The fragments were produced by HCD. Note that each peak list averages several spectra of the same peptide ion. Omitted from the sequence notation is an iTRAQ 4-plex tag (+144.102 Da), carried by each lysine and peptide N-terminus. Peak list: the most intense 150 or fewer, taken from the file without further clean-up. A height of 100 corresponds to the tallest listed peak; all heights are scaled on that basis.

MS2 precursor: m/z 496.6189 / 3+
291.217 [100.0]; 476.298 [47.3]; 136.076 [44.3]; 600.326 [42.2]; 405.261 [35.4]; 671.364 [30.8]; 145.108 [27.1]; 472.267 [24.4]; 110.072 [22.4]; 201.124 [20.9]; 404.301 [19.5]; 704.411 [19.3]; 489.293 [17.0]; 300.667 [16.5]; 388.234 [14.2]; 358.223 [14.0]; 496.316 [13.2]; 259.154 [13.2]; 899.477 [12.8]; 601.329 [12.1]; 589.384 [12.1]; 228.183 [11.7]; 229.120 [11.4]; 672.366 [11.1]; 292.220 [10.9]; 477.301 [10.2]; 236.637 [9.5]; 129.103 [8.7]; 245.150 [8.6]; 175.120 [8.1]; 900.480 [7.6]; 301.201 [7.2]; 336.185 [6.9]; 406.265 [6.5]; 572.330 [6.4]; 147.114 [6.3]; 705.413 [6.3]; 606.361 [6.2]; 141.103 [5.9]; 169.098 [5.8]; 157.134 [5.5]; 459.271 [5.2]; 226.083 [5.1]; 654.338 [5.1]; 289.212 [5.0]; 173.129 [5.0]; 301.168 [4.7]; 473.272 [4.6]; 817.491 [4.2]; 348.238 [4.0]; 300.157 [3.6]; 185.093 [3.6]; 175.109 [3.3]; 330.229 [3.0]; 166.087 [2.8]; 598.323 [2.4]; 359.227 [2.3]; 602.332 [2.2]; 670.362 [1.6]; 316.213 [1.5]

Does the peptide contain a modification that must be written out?
None to report.

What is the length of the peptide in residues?
It contains 11 residues.

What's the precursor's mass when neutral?
1486.835 Da, from (m/z − 1.00728) × 3.

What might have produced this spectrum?
NVNQAIDIANK (prob. 0.99)

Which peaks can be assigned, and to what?
291.217  y1
476.298  y3
600.326  b4
405.261  y2
671.364  b5
145.108  intact tag
472.267  b3
201.124  ID-28 internal
704.411  y5
388.234  y2-17
358.223  b2
259.154  b1
899.477  b7
601.329  b4 iso1
589.384  y4
229.120  ID internal
672.366  b5 iso1
292.220  y1 iso1
477.301  y3 iso1
900.480  b7 iso1
406.265  y2 iso1
572.330  a4
705.413  y5 iso1
459.271  y3-17
654.338  b5-17
473.272  b3 iso1
817.491  y6
300.157  AID internal
330.229  a2
359.227  b2 iso1
602.332  b4 iso2